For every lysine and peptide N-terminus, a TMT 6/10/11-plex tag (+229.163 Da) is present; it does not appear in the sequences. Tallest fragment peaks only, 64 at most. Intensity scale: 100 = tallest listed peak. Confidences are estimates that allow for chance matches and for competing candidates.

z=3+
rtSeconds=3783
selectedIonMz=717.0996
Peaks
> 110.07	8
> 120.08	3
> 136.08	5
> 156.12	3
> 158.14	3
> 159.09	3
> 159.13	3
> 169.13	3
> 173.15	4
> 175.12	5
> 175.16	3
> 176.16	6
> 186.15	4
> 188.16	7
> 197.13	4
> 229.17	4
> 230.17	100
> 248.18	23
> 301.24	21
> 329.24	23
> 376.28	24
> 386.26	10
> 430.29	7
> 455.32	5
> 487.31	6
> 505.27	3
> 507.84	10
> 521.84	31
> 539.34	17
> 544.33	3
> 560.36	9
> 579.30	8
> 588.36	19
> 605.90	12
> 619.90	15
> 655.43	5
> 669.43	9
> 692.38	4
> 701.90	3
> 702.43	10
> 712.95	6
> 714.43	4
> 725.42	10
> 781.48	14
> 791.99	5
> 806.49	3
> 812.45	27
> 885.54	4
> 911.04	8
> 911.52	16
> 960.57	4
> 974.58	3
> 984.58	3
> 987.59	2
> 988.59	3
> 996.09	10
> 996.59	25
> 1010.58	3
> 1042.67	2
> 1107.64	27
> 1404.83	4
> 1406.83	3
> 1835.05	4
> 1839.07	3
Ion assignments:
- y1 +K, 376.28
- y2 +Y, 539.34
- y3 +W, 725.42
- y4 +S, 812.45
- y5 +V, 911.52
- y6 +V, 1010.58
- y7 +P, 1107.64
- y9 2+ +PK, 781.48
- y12 2+ +TGT, 911.04
- b1 +V, 329.24
- b2 +T, 430.29
- b3 +G, 487.31
- b4 +T, 588.36
- b6 +PK, 1042.67
- b6 2+, 521.84
- b8 2+ +PV, 619.90
- b9 2+ +V, 669.43
- b10 2+ +S, 712.95
- a1, 301.24
- a4, 560.36
- int. PV-CO, 169.13
- int. PV, 197.13
- int. PK, 455.32
- imm Y, 136.08
- imm W, 159.09
- intact tag, 230.17
Top candidate: VTGTPKPVVSWYK
Probability correct: 0.99
Modified residues: only the fixed ones
Molecular formula: C94[13C]12H168N19[15N]3O24
Theoretical neutral mass: 2148.2915 Da
Precursor error: -6.8 ppm
Bond coverage: 11 of 12
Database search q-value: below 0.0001
Protein: Obscurin (OBSCN, A0A9L0SKN7)
Species: Equus caballus
Neutral mass: 2148.277 Da
Order not shown by the fragments: P5-K6

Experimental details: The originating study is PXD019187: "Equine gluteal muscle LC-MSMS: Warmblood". The sample originates from Equus caballus. Recorded for this sample: strain: Warmblood; material: gluteus medius muscle; mixed groups: myofibrillar myopathy and control horses in one TMT10 set; extract: RIPA buffer protein extract, tryptic peptides. The peptides come from proteins digested with trypsin. The instrument was Q Exactive HF.